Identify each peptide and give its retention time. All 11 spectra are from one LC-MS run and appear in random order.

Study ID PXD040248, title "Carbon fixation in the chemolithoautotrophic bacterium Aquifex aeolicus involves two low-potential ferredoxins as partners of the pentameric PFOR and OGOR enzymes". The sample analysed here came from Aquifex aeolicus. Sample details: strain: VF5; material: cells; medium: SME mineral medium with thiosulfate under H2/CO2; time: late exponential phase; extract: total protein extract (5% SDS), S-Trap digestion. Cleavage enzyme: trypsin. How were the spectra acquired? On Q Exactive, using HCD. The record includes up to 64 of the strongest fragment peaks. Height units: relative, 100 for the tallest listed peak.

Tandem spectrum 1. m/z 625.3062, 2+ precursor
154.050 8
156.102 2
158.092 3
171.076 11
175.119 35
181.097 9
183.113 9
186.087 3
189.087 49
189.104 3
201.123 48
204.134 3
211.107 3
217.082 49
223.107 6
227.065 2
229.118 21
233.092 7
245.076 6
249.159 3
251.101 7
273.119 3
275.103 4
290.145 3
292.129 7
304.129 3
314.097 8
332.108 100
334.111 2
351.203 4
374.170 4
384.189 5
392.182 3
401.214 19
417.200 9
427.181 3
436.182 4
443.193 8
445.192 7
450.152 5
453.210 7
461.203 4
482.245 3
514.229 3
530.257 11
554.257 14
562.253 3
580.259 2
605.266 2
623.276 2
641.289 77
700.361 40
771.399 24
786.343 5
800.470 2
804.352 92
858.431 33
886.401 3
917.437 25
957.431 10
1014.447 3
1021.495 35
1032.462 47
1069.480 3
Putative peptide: EVYSAGLEPER
ID confidence: 0.99
Fragment annotation:
158.092 y1-NH3
175.119 y1
201.123 a2
211.107 b2-H2O
229.118 b2
374.170 b3-H2O
384.189 y3-NH3
392.182 b3
401.214 y3
461.203 b4-H2O
530.257 y4
700.361 y6
771.399 y7
858.431 y8
1021.495 y9
Eluted at 67.8 min

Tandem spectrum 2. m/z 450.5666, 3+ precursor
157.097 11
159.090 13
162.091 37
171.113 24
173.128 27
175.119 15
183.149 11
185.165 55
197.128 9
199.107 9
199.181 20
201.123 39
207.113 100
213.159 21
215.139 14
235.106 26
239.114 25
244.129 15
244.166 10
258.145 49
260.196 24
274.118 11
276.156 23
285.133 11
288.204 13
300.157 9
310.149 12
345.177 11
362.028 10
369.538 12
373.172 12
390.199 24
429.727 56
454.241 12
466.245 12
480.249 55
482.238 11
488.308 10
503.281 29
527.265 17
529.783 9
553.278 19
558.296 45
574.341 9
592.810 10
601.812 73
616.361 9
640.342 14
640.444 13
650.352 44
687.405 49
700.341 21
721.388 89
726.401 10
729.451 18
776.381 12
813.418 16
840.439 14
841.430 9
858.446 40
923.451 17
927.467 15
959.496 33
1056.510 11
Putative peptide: FSGVTHAFLNEK
ID confidence: 0.99
Fragment annotation:
157.097 internal GV
173.128 internal VT-CO
201.123 internal VT
207.113 a2
235.106 b2
239.114 internal TH
244.129 internal SGV
258.145 y2-H2O
274.118 b3-H2O
276.156 y2
310.149 internal THA
345.177 internal SGVT
373.172 y3-NH3
390.199 y3
429.727 y7(2+)
480.249 y8(2+)
503.281 y4
529.783 y9(2+)
558.296 y10(2+)
592.810 y11-H2O(2+)
601.812 y11(2+)
650.352 y5
700.341 b7
721.388 y6
840.439 y7-H2O
858.446 y7
959.496 y8
Eluted at 77.7 min

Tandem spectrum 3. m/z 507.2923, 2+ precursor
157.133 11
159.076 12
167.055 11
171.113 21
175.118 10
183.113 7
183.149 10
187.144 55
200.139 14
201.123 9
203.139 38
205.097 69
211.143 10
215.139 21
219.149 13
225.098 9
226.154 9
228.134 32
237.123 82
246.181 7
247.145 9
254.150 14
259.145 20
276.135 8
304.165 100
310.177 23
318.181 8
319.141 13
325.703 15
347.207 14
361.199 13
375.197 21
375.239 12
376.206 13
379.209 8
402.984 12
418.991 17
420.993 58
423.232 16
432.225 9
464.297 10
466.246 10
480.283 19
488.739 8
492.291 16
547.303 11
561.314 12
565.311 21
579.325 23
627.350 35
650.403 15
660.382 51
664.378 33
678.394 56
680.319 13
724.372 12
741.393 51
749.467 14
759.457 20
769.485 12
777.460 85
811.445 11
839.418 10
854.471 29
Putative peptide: IGAIHSVVFA
ID confidence: 0.95
Fragment annotation:
171.113 b2
237.123 y2
318.181 y3-H2O
379.209 internal GAIH
423.232 internal HSVV
464.297 a5
492.291 b5
561.314 b6-H2O
579.325 b6
660.382 b7-H2O
678.394 b7
749.467 a8
759.457 b8-H2O
777.460 b8
Eluted at 100.3 min

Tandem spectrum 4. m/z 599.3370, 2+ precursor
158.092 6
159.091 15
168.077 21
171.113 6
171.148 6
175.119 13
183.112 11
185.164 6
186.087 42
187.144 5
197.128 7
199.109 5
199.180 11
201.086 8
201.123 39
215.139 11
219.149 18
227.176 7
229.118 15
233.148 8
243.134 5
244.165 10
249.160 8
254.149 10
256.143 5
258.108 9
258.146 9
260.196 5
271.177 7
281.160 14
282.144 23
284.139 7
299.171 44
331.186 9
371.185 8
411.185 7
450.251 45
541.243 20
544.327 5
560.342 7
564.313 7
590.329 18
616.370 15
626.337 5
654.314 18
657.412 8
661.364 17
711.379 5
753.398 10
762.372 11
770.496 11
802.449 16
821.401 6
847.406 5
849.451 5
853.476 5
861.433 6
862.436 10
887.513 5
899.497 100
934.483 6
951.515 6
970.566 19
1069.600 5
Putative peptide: QGIPWQEIVK
ID confidence: 0.98
Fragment annotation:
158.092 a2
159.091 imm. W
168.077 b2-H2O
171.113 internal GI
186.087 b2
215.139 internal EI-CO
243.134 internal EI
256.143 internal PW-CO
258.108 internal QE
271.177 a3
281.160 b3-H2O
282.144 b3-NH3
284.139 internal PW
299.171 b3
450.251 y7(2+)
541.243 internal PWQE
590.329 precursor-H2O(2+)
616.370 y5
802.449 y6
821.401 b7-H2O
899.497 y7
934.483 b8-H2O
1069.600 y9
Eluted at 120.1 min

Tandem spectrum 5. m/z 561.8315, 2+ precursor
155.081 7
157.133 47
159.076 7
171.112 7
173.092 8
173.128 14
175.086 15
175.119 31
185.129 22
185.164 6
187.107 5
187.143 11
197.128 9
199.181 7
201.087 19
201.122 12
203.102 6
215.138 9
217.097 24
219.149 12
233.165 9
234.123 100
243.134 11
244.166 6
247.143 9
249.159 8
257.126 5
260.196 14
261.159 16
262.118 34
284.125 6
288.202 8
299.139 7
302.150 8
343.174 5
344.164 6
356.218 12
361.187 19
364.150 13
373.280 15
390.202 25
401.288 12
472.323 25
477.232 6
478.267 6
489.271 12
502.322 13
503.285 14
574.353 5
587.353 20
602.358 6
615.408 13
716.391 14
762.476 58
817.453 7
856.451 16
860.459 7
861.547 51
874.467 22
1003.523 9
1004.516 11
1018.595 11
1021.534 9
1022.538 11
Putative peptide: NFVFLEILK
ID confidence: 0.99
Fragment annotation:
234.123 a2
260.196 y2
262.118 b2
343.174 b3-H2O
344.164 b3-NH3
356.218 internal LEI
361.187 b3
373.280 y3
390.202 internal FLE
489.271 internal VFLE
502.322 y4
503.285 internal FLEI
615.408 y5
762.476 y6
861.547 y7
Eluted at 139.1 min

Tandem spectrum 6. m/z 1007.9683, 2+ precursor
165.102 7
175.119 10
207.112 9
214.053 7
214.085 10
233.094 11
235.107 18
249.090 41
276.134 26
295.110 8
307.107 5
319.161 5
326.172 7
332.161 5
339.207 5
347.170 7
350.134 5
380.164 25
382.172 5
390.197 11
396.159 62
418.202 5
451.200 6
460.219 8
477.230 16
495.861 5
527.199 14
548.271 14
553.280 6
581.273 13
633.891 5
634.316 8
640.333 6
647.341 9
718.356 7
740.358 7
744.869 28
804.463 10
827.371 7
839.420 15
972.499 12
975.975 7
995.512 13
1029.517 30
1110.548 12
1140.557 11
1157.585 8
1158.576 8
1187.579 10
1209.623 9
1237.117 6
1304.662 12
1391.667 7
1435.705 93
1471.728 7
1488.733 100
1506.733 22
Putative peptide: TM(ox)FMPSFQGPEVVASAGDK
ID confidence: 0.85
Could also be: TMFM(ox)PSFQGPEVVASAGDK (0.15)
Fragment annotation (first sequence):
207.112 internal SF-CO
235.107 internal SF
249.090 b2
276.134 internal FQ
295.110 internal M(ox)F
319.161 y3
326.172 internal PEV
332.161 b3-CH4SO
390.197 y4
396.159 b3
460.219 internal PSFQ
477.230 y5
527.199 b4
548.271 y6
647.341 y7
744.869 y15(2+)
972.499 y10
1029.517 y11
1140.557 y12-NH3
1157.585 y12
1304.662 y13
1391.667 y14
1488.733 y15
Eluted at 129.0 min

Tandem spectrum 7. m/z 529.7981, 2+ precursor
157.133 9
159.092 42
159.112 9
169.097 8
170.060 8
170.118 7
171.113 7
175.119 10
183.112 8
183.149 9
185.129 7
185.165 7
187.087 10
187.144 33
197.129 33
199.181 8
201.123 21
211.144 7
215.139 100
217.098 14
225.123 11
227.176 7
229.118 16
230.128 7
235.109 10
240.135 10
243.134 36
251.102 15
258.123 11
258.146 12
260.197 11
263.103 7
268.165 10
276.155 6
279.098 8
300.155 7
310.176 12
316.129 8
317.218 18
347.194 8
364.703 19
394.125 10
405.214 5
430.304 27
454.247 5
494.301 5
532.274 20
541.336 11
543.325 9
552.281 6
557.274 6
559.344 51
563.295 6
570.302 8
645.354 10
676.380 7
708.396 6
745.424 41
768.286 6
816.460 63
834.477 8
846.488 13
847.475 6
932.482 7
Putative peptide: ELAWELGLK
ID confidence: 0.99
Fragment annotation:
157.133 internal LA-CO
159.092 imm. W
171.113 internal LG
185.129 internal LA
215.139 a2
225.123 b2-H2O
230.128 internal AW-CO
243.134 b2
258.123 internal AW
260.197 y2
300.155 internal ELG
316.129 internal WE
317.218 y3
364.703 y6-NH3(2+)
430.304 y4
541.336 y5-H2O
559.344 y5
745.424 y6
816.460 y7
Eluted at 123.9 min

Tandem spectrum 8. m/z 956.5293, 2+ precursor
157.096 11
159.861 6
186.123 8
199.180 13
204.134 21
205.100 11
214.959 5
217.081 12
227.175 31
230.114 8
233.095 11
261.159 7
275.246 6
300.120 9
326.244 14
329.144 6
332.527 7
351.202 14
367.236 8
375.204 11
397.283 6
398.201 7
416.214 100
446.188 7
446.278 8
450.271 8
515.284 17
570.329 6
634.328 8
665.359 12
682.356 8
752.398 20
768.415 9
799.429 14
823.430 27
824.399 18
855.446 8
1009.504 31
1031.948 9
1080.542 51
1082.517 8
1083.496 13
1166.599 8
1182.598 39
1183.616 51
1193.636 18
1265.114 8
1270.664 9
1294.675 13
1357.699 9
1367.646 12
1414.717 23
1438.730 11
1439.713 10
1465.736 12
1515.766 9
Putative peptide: ILVATGSSPTSVGNLVPDGK
ID confidence: 0.90
Fragment annotation:
186.123 y2-H2O
199.180 a2
204.134 y2
227.175 b2
230.114 internal ATG
326.244 b3
329.144 internal GSSP
397.283 b4
398.201 y4-H2O
416.214 y4
515.284 y5
799.429 y8
1166.599 y12-NH3
1270.664 y13
1357.699 y14
1414.717 y15
1515.766 y16
Eluted at 118.5 min

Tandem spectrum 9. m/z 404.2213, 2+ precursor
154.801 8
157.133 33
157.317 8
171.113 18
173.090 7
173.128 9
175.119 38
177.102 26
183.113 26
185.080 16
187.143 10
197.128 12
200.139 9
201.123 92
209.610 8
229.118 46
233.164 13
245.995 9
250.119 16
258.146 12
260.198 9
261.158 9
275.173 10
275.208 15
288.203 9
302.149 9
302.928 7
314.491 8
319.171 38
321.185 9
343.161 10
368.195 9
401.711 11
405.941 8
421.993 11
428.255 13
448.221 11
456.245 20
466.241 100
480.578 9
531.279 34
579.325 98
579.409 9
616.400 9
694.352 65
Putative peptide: LDIFSGR
ID confidence: 0.99
Fragment annotation:
175.119 y1
201.123 a2
229.118 b2
233.164 internal IF-CO
261.158 internal IF
302.149 y3-NH3
319.171 y3
466.241 y4
579.325 y5
694.352 y6
Eluted at 84.6 min

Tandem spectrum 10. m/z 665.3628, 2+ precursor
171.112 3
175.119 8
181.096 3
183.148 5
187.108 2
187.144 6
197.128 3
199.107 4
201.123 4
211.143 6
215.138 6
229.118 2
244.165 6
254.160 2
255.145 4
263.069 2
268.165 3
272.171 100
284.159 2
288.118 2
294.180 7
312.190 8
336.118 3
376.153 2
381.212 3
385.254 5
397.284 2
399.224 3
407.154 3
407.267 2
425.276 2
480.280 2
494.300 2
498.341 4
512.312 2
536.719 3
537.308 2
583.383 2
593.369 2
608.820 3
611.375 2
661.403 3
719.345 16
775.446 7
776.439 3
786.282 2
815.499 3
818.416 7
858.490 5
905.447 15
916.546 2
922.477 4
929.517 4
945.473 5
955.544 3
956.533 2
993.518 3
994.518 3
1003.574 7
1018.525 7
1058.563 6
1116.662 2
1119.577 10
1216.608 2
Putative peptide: LPTLSVGFQDPR
ID confidence: 0.99
Fragment annotation:
171.112 internal PT-CO
175.119 y1
181.096 internal PT-H2O
183.148 a2
187.108 internal SV
187.144 internal TL-CO
197.128 internal TL-H2O
199.107 internal PT
201.123 internal LS
211.143 b2
215.138 internal TL
254.160 y2-H2O
255.145 y2-NH3
272.171 y2
294.180 b3-H2O
312.190 b3
397.284 a4
399.224 internal PTLS
407.267 b4-H2O
425.276 b4
494.300 b5-H2O
512.312 b5
583.383 a6
593.369 b6-H2O
608.820 y11(2+)
611.375 b6
719.345 y6
818.416 y7
905.447 y8
1018.525 y9
1119.577 y10
Eluted at 117.4 min

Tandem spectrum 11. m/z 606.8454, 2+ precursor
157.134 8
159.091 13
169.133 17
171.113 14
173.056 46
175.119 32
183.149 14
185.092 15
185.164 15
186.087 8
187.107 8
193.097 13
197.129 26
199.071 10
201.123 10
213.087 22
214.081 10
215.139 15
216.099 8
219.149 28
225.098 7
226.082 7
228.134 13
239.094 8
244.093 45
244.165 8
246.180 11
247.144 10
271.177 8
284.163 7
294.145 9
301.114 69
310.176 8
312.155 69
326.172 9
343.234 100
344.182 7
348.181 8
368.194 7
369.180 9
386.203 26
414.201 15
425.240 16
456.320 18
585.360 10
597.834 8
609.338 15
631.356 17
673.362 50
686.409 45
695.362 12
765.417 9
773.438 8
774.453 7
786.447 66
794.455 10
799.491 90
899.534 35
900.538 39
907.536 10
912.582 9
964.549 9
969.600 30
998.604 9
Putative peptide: DGAGILTEIPVK
ID confidence: 0.99
Fragment annotation:
173.056 b2
186.087 internal GAG
216.099 a3
226.082 b3-H2O
244.093 b3
246.180 y2
301.114 b4
326.172 internal LTE-H2O
343.234 y3
344.182 internal LTE
386.203 a5
414.201 b5
456.320 y4
585.360 y5
597.834 precursor-H2O(2+)
686.409 y6
799.491 y7
912.582 y8
969.600 y9
Eluted at 122.9 min